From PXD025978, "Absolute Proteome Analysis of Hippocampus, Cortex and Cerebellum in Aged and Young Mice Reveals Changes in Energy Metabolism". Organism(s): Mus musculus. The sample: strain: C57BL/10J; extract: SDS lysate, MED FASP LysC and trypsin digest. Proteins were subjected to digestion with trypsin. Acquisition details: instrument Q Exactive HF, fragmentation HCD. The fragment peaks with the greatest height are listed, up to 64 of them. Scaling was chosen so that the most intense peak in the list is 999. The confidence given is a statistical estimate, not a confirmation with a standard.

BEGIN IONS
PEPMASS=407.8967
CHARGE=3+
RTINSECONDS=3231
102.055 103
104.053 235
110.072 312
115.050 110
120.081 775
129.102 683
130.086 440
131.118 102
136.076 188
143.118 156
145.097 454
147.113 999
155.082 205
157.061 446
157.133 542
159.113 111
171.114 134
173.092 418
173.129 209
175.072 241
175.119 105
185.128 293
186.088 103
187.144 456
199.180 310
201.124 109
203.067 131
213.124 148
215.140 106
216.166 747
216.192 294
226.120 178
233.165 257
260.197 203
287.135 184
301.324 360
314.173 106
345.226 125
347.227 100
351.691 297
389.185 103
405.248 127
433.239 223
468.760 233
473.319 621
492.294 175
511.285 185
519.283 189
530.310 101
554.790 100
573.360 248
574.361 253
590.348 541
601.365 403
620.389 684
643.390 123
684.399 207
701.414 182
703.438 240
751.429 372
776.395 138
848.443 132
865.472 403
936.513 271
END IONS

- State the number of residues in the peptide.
  Length: 11 residues.

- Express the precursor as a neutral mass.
  Take the m/z, subtract 1.00728, multiply what remains by 3, and you get 1220.668 Da.

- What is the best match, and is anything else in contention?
  IATANMFGIRK
Probability correct: 99%

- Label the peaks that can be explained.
  Imm-M at 104.05, Imm-F at 120.08, y1-H2O at 129.10, y1-NH3 at 130.09, y1 at 147.11, a2 at 157.13, b2 at 185.13, int(TAN) at 287.14, y7++ at 433.24, y8++ at 468.76, y4 at 473.32, y9++ at 519.28, y5 at 620.39, y6 at 751.43, y7-NH3 at 848.44, y7 at 865.47, y8 at 936.51